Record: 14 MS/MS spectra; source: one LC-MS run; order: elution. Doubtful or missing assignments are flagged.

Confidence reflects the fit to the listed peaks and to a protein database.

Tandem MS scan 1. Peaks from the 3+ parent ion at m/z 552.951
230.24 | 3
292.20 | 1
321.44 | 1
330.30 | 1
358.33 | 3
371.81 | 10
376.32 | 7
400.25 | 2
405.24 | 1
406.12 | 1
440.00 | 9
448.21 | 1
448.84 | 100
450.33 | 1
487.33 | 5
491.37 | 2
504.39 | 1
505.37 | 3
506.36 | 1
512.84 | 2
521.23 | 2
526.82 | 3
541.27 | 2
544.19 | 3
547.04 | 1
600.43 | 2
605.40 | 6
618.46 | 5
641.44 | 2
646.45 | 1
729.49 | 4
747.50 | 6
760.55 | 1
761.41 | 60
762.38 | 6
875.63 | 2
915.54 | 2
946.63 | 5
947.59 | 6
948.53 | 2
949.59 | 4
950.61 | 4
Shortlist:
  (+229.16)-TWEDPGHNDK(+229.16) (prob. 99%)
Mods: a TMT 6/10/11-plex tag on the N-terminus and a TMT 6/10/11-plex tag on K10
Formula: C67[13C]8H111N17[15N]2O23
Theoretical neutral mass: 1655.8309 Da
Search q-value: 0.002
Protein match: Inorganic pyrophosphatase (PPA1, Q15181)
Observed mass: 1655.831 Da
Termini: one end was not made by the enzyme
Assignments: y1 (376.32) | y2 (491.37) | y3 (605.40) | y4++ (371.81) | y6++ (448.84) | b4 (761.41) | b7++ (526.82) | y1-H2O (358.33) | y6-H2O++ (440.00) | a3 (618.46) | b4 isotope (762.38)

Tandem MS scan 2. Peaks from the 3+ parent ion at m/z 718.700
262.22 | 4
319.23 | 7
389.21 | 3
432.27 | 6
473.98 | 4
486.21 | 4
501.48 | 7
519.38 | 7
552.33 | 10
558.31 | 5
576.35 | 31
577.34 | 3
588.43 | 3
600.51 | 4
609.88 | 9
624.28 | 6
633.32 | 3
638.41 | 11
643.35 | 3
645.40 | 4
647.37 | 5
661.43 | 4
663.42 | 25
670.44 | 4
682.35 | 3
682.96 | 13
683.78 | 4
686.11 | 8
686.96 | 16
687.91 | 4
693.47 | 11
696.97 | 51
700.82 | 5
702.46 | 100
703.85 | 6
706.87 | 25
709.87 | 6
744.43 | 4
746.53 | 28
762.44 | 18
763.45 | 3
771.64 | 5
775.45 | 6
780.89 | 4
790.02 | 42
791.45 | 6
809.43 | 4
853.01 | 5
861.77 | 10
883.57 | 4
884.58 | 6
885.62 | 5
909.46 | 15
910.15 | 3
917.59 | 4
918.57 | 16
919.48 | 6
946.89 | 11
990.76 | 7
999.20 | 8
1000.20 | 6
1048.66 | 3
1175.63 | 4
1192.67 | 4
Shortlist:
  (+229.16)-SAATSGAGST(+27.99)TSGVVSGSLGSR (prob. 35%)
  (+229.16)-SAATSGAGS(+27.99)TTSGVVSGSLGSR (prob. 25%)
  (+229.16)-SAATSGAGSTTS(+27.99)GVVSGSLGSR (prob. 15%)
  (+229.16)-SAATSGAGSTT(+27.99)SGVVSGSLGSR (prob. 10%)
  something else (prob. 15%)
These differ only in where the modification sits.
Protein match: E3 ubiquitin-protein ligase HUWE1 (HUWE1, Q7Z6Z7)
Observed mass: 2153.078 Da
Assignments, assuming the first: y2 (262.22) | y3 (319.23) | y4 (432.27) | y5 (519.38) | y6 (576.35) | y7 (663.42) | y8 (762.44) | y10 (918.57) | b7 (775.45) | b10 (1048.66) | b14++ (696.97) | b15++ (746.53) | b16++ (790.02) | b20++ (946.89) | y6-H2O (558.31) | y7-H2O (645.40) | y8-H2O (744.43) | b13-H2O++ (638.41) | b18-H2O++ (853.01) | b19-H2O++ (909.46) | b18++ or y9 (861.77) | y6 isotope (577.34) | y8 isotope (763.45)

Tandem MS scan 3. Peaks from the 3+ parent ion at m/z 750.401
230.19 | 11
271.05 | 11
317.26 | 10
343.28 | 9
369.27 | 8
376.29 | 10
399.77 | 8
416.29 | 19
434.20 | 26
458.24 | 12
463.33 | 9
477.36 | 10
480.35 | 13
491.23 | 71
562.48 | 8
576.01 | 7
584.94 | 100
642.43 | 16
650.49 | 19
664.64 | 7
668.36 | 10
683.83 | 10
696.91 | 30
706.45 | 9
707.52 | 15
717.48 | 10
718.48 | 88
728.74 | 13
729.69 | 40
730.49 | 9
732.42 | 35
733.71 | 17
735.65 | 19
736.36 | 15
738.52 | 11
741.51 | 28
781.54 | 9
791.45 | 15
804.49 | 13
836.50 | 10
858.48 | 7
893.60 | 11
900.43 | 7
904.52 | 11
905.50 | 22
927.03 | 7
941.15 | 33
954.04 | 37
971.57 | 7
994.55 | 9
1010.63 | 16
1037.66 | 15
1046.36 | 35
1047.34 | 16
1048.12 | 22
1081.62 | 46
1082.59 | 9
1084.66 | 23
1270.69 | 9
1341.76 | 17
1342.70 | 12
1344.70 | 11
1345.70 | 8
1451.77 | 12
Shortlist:
  (+229.16)-IVAERPGTN(+0.98)STGPAPMAPPR (prob. 90%)
Mods: a TMT 6/10/11-plex tag on the N-terminus and deamidation on N9
Formula: C94[13C]4H162N27[15N]O30S
Theoretical neutral mass: 2248.1837 Da
Protein match: Transcription intermediary factor 1-beta (TRIM28, Q13263)
Observed mass: 2248.181 Da
Assignments: y3 (369.27) | y6 (668.36) | y8 (836.50) | y9 (893.60) | y10 (994.55) | y11 (1081.62) | y15 (1451.77) | y16++ (804.49) | y18++ (904.52) | y19++ (954.04) | b1 (343.28) | b4 (642.43) | b5++ (399.77) | b9++ (584.94) | b12++ (707.52) | b14++ (791.45) | b16++ (905.50) | b17++ (941.15) | y15-H2O++ (717.48) | b5-NH3 (781.54) | b9-H2O++ (576.01) | y11 isotope (1082.59)

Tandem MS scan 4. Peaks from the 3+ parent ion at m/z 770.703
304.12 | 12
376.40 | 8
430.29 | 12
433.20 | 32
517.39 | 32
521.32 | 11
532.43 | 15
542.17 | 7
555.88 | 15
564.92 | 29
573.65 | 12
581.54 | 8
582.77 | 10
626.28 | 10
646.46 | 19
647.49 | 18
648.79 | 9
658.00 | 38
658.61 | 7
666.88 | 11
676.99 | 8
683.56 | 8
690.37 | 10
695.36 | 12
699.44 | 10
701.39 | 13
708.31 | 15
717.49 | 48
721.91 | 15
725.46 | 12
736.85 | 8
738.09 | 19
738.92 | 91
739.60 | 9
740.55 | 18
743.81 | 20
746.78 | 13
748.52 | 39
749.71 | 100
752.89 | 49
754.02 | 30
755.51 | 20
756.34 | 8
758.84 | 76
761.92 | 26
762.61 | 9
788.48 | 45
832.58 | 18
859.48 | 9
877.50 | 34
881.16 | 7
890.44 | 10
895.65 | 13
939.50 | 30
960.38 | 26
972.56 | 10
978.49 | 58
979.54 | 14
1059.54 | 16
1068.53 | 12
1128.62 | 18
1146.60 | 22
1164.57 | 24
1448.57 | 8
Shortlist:
  (+229.16)-SLSPSSPSSSWTETDVEER (prob. 99%)
Mods: a TMT 6/10/11-plex tag on the N-terminus
Formula: C94[13C]4H153N24[15N]O39
Theoretical neutral mass: 2309.0862 Da
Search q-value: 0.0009
Protein match: 2',5'-phosphodiesterase 12 (PDE12, Q6L8Q7)
Observed mass: 2309.087 Da
Termini: one end was not made by the enzyme
Assignments: y2 (304.12) | y3 (433.20) | y4 (532.43) | y6 (748.52) | y7 (877.50) | y8 (978.49) | y9 (1164.57) | y9++ (582.77) | y10++ (626.28) | y13++ (761.92) | b2 (430.29) | b3 (517.39) | b5 (701.39) | b6 (788.48) | b8 (972.56) | b10 (1146.60) | b11++ (666.88) | b12++ (717.49) | b14++ (832.58) | b16++ (939.50) | b18++ (1068.53) | y7-H2O (859.48) | y8-H2O (960.38) | y13-H2O++ (752.89) | b5-H2O (683.56) | b9-H2O++ (521.32) | b10-H2O (1128.62) | b10-H2O++ (564.92) | b11-H2O++ (658.00) | b15-H2O++ (881.16) | b9 or b18-H2O++ (1059.54) | y8 isotope (979.54)

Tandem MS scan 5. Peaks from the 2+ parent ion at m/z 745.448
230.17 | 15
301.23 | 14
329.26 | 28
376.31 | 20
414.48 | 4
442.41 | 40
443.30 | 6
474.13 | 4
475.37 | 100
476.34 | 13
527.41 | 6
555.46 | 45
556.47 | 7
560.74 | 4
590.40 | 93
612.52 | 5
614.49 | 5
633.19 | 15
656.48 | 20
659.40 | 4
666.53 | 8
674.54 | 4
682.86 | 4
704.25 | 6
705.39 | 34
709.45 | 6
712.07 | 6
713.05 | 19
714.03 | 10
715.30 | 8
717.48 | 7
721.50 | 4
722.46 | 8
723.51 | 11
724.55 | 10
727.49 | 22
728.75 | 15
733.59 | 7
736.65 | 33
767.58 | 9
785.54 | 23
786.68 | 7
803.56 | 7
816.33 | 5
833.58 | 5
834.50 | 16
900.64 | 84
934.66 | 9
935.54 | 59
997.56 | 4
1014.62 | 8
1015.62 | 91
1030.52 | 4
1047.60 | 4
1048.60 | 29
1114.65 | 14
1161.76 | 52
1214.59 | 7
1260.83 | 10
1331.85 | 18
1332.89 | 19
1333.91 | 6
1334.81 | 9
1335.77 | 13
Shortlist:
  (+229.16)-VLITEN(+0.98)DVK(+229.16) (prob. 99%)
Mods: a TMT 6/10/11-plex tag on the N-terminus, deamidation on N6 and a TMT 6/10/11-plex tag on K9
Formula: C61[13C]8H118N12[15N]2O21
Theoretical neutral mass: 1488.8805 Da
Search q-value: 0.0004
Protein match: ATPase WRNIP1 (WRNIP1, Q96S55)
Observed mass: 1488.881 Da
Assignments: y1 (376.31) | y2 (475.37) | y3 (590.40) | y4 (705.39) | y5 (834.50) | y6 (935.54) | y7 (1048.60) | y8 (1161.76) | b1 (329.26) | b2 (442.41) | b3 (555.46) | b4 (656.48) | b5 (785.54) | b6 (900.64) | b7 (1015.62) | b8 (1114.65) | y7-H2O (1030.52) | b5-H2O (767.58) | b7-H2O (997.56) | a1 (301.23) | a2 (414.48) | a3 (527.41) | parent-H2O++ (736.65) | b2 isotope (443.30) | y2 isotope (476.34) | b3 isotope (556.47) | b5 isotope (786.68)

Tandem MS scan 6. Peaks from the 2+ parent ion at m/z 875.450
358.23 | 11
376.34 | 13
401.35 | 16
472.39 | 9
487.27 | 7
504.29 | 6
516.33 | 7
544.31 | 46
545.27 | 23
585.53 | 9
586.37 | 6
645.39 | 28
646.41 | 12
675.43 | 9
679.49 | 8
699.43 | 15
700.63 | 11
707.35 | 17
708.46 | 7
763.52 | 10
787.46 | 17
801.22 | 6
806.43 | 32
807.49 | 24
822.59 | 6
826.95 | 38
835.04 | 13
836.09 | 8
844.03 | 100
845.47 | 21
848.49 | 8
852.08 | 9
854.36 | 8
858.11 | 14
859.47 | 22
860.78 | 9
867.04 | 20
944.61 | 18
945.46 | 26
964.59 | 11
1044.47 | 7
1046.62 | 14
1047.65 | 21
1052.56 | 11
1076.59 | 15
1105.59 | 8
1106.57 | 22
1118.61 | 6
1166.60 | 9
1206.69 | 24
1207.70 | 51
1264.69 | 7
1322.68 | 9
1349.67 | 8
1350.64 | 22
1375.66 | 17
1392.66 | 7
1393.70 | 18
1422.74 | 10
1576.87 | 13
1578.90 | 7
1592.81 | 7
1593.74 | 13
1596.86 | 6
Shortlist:
  (+229.16)-QADYVPSDQ(+0.98)DLLR (prob. 98%)
Mods: a TMT 6/10/11-plex tag on the N-terminus and deamidation on Q9
Formula: C73[13C]4H121N18[15N]O27
Theoretical neutral mass: 1748.8784 Da
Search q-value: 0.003
Protein match: Guanine nucleotide-binding protein G(s) subunit alpha isoforms short (GNAS, P63092)
Observed mass: 1748.885 Da
Assignments: y5 (645.39) | y8 (944.61) | y10 (1206.69) | y12 (1392.66) | b1 (358.23) | b3 (544.31) | b4 (707.35) | b5 (806.43) | b8 (1105.59) | b10 (1349.67) | y12-NH3 (1375.66) | a4 (679.49) | y3 or a2 (401.35) | y5 isotope (646.41) | b4 isotope (708.46)

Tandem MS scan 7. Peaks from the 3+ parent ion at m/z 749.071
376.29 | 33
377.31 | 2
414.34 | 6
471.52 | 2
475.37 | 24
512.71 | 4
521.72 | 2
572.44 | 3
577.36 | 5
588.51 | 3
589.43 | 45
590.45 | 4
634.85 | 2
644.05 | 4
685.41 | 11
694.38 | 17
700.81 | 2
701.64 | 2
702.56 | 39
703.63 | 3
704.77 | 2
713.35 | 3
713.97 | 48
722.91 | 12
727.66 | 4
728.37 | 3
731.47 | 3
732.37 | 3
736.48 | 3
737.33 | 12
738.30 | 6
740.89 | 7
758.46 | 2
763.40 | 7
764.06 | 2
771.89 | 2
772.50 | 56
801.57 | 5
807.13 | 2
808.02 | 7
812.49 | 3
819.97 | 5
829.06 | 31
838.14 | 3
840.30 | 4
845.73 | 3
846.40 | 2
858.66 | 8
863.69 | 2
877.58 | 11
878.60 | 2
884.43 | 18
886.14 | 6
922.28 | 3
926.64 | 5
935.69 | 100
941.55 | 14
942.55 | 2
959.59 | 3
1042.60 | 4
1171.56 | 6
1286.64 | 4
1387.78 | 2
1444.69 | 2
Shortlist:
  (+229.16)-ALPDDAETEDTGVLNVK(+229.16) (prob. 99%)
Mods: a TMT 6/10/11-plex tag on the N-terminus and a TMT 6/10/11-plex tag on K17
Formula: C91[13C]8H163N21[15N]2O35
Theoretical neutral mass: 2244.1891 Da
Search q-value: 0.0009
Protein match: U3 small nucleolar ribonucleoprotein protein MPP10 (MPHOSPH10, O00566)
Observed mass: 2244.191 Da
Termini: one end was not made by the enzyme
Assignments: y1 (376.29) | y2 (475.37) | y3 (589.43) | y4 (702.56) | y5 (801.57) | y6 (858.66) | y7 (959.59) | b2 (414.34) | b6 (812.49) | b7 (941.55) | b8 (1042.60) | b9 (1171.56) | b10 (1286.64) | b11 (1387.78) | b11++ (694.38) | b12 (1444.69) | b12++ (722.91) | b13++ (772.50) | b14++ (829.06) | b15++ (886.14) | b16++ (935.69) | y3-NH3 (572.44) | b9-H2O++ (577.36) | b12-H2O++ (713.97) | b13-H2O++ (763.40) | b14-H2O++ (819.97) | b16-H2O++ (926.64) | b11-H2O++ or y4-NH3 (685.41) | y1 isotope (377.31) | y3 isotope (590.45) | y4 isotope (703.63) | b7 isotope (942.55)

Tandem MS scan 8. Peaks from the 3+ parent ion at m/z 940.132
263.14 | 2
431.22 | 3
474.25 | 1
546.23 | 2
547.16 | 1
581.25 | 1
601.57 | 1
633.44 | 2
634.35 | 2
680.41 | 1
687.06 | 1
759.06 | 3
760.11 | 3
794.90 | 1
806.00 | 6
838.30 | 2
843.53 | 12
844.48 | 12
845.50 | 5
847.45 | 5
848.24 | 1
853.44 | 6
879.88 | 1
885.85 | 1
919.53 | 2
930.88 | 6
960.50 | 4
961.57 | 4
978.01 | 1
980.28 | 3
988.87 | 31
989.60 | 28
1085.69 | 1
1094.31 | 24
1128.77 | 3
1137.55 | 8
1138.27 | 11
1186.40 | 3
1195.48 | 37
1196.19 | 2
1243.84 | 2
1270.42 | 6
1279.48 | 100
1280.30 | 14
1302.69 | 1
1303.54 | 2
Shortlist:
  (+229.16)-EN(+0.98)GSDNLPSSAGSGDK(+229.16)PLSDPAPF (prob. 90%)
  (+229.16)-ENGSDN(+0.98)LPSSAGSGDK(+229.16)PLSDPAPF (prob. 5%)
These differ only in where the modification sits.
Mods: a TMT 6/10/11-plex tag on the N-terminus, deamidation on N2 and a TMT 6/10/11-plex tag on K16
Formula: C115[13C]8H190N28[15N]2O45
Theoretical neutral mass: 2817.3710 Da
Protein match: Tumor protein D54 (TPD52L2, O43399)
Observed mass: 2817.374 Da
Assignments, assuming the first: y4 (431.22) | y5 (546.23) | y6 (633.44) | y8 (843.53) | y13++ (759.06) | b6 (847.45) | b7 (960.50) | b16++ (988.87)

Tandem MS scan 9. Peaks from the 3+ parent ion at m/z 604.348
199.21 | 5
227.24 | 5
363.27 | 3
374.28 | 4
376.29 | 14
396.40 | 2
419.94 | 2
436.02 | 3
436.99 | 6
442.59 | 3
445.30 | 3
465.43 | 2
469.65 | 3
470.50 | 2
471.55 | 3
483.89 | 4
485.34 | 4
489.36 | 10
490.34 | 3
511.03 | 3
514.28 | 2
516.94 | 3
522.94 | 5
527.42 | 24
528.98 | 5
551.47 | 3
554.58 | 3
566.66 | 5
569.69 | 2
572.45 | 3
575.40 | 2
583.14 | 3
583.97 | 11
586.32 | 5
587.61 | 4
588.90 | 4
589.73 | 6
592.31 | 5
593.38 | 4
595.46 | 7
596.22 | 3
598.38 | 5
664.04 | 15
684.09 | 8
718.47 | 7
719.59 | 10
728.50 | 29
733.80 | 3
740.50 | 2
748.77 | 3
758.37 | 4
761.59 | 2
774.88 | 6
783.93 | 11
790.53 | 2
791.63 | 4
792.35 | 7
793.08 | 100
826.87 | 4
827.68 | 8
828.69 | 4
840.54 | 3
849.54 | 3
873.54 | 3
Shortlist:
  LIEEC(+57.02)ISQIVLHK(+229.16) (prob. 99%)
Mods: carbamidomethylation on C5 and a TMT 6/10/11-plex tag on K13
Formula: C78[13C]4H140N19[15N]O23S
Theoretical neutral mass: 1810.0225 Da
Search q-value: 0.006
Protein match: Protein diaphanous homolog 1 (DIAPH1, O60610)
Observed mass: 1810.022 Da
Assignments: y1 (376.29) | y7++ (527.42) | y8++ (583.97) | y9++ (664.04) | y10++ (728.50) | y11++ (793.08) | b2 (227.24) | b4 (485.34) | b6 (758.37) | y10-H2O++ (719.59) | y11-H2O++ (783.93) | a2 (199.21)

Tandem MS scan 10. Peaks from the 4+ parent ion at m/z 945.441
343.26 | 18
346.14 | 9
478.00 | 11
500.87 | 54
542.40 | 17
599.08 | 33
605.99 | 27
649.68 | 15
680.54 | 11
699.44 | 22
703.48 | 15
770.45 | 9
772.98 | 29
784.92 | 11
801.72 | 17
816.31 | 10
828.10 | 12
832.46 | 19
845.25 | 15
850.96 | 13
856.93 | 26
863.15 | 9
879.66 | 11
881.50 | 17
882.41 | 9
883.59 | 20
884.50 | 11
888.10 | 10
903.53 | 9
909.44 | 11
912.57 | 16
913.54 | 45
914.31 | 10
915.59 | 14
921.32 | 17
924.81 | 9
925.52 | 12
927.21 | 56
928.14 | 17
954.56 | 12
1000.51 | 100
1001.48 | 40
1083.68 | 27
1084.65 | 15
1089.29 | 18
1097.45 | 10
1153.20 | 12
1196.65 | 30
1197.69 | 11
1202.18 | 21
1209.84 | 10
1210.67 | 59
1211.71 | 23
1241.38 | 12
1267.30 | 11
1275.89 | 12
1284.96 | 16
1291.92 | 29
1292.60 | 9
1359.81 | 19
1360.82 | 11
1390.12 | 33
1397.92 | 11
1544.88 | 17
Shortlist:
  (+229.16)-IPQDSIAEIYNQC(+57.02)EEQGM(+15.99)ESPLPAEDDNAIR via the M+1 peak (prob. 80%)
  something else (prob. 20%)
Observed mass: 3777.735 Da (M+1 peak)
Assignments: y6 (703.48) | y7 (832.46) | y8 (903.53) | y9 (1000.51) | y9++ (500.87) | y11 (1210.67) | y11++ (605.99) | y19++ (1089.29) | y20++ (1153.20) | y22++ (1291.92) | b1 (343.26) | b5 (770.45) | b6 (883.59) | b7 (954.56) | b8 (1083.68) | b9 (1196.65) | b9++ (599.08) | b10 (1359.81) | b19++ (1241.38) | b20++ (1284.96) | b22++ (1390.12) | b6 isotope (884.50) | y9 isotope (1001.48) | b8 isotope (1084.65) | b9 isotope (1197.69) | y11 isotope (1211.71) | b10 isotope (1360.82)

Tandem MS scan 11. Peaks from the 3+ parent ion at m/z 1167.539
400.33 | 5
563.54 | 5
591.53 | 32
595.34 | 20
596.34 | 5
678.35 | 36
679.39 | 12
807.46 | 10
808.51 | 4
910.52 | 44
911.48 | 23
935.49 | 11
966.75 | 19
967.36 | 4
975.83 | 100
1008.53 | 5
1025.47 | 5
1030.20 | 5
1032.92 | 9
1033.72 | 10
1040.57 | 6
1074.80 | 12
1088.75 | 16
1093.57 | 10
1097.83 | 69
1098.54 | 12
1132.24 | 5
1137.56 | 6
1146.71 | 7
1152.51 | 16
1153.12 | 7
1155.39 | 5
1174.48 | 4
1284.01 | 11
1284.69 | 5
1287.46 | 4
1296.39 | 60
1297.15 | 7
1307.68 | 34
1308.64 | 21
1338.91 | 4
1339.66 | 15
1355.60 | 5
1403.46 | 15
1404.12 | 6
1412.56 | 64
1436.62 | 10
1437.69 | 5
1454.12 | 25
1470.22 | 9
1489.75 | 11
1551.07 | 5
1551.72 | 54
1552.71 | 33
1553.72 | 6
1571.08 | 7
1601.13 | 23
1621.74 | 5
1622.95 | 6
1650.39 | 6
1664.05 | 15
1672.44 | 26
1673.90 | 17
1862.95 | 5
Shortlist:
  (+229.16)-AVYDEQGTVDEDSPVLT(+27.99)QDRDWEAYWR (prob. 45%)
  (+229.16)-AVYDEQGTVDEDS(+27.99)PVLTQDRDWEAYWR (prob. 30%)
  something else (prob. 25%)
These differ only in where the modification sits.
Observed mass: 3499.595 Da
Assignments, assuming the first: y4 (595.34) | y6 (910.52) | y7 (1025.47) | y8++ (591.53) | y14 (1862.95) | y15++ (975.83) | y16++ (1032.92) | y17++ (1097.83) | y21++ (1284.01) | y23++ (1412.56) | y25++ (1551.07) | y26++ (1601.13) | b2 (400.33) | b3 (563.54) | b4 (678.35) | b5 (807.46) | b6 (935.49) | b8 (1093.57) | b10 (1307.68) | b11 (1436.62) | b12 (1551.72) | b21++ (1296.39) | b23++ (1454.12) | b26++ (1664.05) | y7-NH3 (1008.53) | y17-H2O++ (1088.75) | b13-NH3 (1621.74) | b17-H2O++ (1030.20) | y4 isotope (596.34) | b4 isotope (679.39) | b5 isotope (808.51) | y6 isotope (911.48) | b10 isotope (1308.64) | b11 isotope (1437.69) | b12 isotope (1552.71)

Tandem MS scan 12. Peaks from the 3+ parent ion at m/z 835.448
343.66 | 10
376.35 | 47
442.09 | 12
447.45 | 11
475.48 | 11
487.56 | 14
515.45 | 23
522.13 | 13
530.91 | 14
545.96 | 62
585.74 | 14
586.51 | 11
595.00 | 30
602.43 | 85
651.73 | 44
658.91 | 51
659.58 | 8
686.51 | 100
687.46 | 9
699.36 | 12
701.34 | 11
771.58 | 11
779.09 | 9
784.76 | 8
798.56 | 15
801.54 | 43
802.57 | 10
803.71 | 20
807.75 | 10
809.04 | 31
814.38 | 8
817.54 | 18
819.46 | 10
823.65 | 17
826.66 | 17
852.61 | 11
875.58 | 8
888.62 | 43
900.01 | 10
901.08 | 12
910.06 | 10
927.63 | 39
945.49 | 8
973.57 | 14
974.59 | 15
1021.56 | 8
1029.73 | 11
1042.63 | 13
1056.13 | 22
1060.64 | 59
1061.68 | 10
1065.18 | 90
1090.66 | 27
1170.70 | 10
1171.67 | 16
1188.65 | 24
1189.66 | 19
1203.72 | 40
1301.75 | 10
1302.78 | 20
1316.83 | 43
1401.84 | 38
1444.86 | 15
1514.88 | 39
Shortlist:
  (+229.16)-GDIPSVEYLLQN(+0.98)GSDPNVK(+229.16) (prob. 98%)
Mods: a TMT 6/10/11-plex tag on the N-terminus, deamidation on N12 and a TMT 6/10/11-plex tag on K19
Formula: C105[13C]8H180N24[15N]2O37
Theoretical neutral mass: 2503.3212 Da
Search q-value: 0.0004
Protein match: BRCA1-associated RING domain protein 1 (BARD1, Q99728)
Observed mass: 2503.322 Da
Assignments: y1 (376.35) | y2 (475.48) | y4 (686.51) | y5 (801.54) | y6 (888.62) | y7 (945.49) | y8 (1060.64) | y8++ (530.91) | y9 (1188.65) | y9++ (595.00) | y10 (1301.75) | y10++ (651.73) | b3 (515.45) | b6 (798.56) | b7 (927.63) | b8 (1090.66) | b8++ (545.96) | b9 (1203.72) | b9++ (602.43) | b10 (1316.83) | b10++ (658.91) | b11 (1444.86) | b13++ (809.04) | b14++ (852.61) | b15++ (910.06) | b18++ (1065.18) | y8-H2O (1042.63) | y9-H2O (1170.70) | y9-NH3 (1171.67) | b12-H2O++ (771.58) | b15-H2O++ (901.08) | b18-H2O++ (1056.13) | y4 isotope (687.46) | y5 isotope (802.57) | y8 isotope (1061.68) | y9 isotope (1189.66)

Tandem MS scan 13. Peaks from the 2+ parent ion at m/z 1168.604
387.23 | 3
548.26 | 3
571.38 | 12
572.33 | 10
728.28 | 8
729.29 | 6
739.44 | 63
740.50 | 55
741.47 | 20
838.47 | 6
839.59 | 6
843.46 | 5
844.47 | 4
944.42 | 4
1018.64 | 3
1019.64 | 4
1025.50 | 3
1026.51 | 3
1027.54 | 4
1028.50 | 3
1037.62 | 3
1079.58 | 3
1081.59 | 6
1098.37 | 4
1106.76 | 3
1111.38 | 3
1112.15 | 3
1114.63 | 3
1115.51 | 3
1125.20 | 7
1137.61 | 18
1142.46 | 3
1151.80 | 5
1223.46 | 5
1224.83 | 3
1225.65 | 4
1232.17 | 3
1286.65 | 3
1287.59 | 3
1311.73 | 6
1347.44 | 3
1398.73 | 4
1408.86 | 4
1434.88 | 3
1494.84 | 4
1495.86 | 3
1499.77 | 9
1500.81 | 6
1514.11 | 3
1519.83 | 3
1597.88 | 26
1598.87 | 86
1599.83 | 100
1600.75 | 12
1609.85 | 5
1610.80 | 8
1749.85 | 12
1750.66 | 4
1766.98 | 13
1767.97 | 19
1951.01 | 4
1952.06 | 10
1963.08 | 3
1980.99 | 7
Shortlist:
  (+229.16)-QPSWDPSPVSSTVPAPSPLSA (prob. 80%)
  something else (prob. 20%)
Observed mass: 2335.193 Da
Assignments: y4 (387.23) | y6 (571.38) | y8 (739.44) | y9 (838.47) | y11 (1026.51) | b5 (843.46) | b7 (1027.54) | b13 (1597.88)

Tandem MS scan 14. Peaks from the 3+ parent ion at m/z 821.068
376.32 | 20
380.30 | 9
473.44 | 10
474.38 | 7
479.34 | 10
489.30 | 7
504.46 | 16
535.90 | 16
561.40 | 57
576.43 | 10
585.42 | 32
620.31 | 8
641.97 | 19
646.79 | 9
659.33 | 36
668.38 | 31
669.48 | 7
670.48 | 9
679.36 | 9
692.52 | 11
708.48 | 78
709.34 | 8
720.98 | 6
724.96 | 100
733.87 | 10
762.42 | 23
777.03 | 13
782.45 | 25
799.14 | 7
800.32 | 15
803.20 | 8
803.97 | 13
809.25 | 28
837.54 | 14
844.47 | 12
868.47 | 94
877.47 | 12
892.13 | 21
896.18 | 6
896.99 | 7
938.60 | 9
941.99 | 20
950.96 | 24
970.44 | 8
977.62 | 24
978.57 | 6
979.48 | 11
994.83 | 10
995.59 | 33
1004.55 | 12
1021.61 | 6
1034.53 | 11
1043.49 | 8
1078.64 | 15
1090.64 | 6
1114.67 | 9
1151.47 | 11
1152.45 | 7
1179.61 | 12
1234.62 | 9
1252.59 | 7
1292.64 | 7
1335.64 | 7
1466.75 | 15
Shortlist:
  (+229.16)-Y(+79.97)ASNVC(+57.02)FTTLGTEFGQK(+229.16) (prob. 70%)
  (+229.16)-YAS(+79.97)NVC(+57.02)FTTLGTEFGQK(+229.16) (prob. 25%)
These differ only in where the modification sits.
Protein match: Sacsin (SACS, Q9NZJ4)
Observed mass: 2460.182 Da
Assignments, assuming the first: y1 (376.32) | y2 (504.46) | y3 (561.40) | y4 (708.48) | y5 (837.54) | y6 (938.60) | y7 (995.59) | b5 (844.47) | b6 (1004.55) | b7 (1151.47) | b7++ (576.43) | b8 (1252.59) | b10 (1466.75) | b10++ (733.87) | b11++ (762.42) | b13++ (877.47) | b14++ (950.96) | b15++ (979.48) | b16++ (1043.49) | y7-H2O (977.62) | y8-H2O (1090.64) | b9-H2O (1335.64) | b9-H2O++ (668.38) | b10-H2O++ (724.96) | b12-H2O++ (803.97) | b13-H2O++ (868.47) | b14-H2O++ (941.99) | b15-H2O++ (970.44) | b16-H2O++ (1034.53) | y4 isotope (709.34) | b7 isotope (1152.45)

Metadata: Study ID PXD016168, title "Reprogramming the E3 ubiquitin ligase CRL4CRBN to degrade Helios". The sample comes from Homo sapiens. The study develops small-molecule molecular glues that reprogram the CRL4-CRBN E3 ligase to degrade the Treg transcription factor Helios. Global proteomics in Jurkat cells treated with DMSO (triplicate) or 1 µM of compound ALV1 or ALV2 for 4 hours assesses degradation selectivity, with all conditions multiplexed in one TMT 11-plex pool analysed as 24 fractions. Urea lysis, reduction/alkylation, methanol/chloroform precipitation, LysC/trypsin digestion, TMT 11-plex labelling, high-pH reversed-phase fractionation into 24 pooled fractions; nanoLC 190 min gradient on Orbitrap Fusion Lumos. The sample: run type: fraction series; strain: Jurkat; material: cells; health: T-cell acute lymphoblastic leukemia cell line; time: 4 hours; tmt channels: vehicle (DMSO) x3, ALV1 1 µM, ALV2 1 µM; fraction: 22. Proteolytic enzyme: trypsin. Note that the data were acquired on Orbitrap Fusion Lumos with CID fragmentation. Fragment m/z values are accurate only to about 0.5.